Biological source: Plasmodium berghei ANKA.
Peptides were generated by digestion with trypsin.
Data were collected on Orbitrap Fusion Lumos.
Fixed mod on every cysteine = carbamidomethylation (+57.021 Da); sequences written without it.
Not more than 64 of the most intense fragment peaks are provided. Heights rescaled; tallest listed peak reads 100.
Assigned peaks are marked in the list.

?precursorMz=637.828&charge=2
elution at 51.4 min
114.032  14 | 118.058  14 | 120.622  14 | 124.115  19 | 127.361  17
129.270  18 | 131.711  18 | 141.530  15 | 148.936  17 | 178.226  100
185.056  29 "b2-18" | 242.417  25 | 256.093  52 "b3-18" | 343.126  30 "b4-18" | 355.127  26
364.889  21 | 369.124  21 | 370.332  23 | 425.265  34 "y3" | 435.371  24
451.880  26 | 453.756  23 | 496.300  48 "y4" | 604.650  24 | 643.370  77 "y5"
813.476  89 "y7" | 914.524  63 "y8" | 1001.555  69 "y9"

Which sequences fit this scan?
DSASTGLFAHIR
Confidence: 0.99

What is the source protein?
Glideosome-associated connector (PBANKA_1137800, A0A509APX7), residues 1523 to 1534.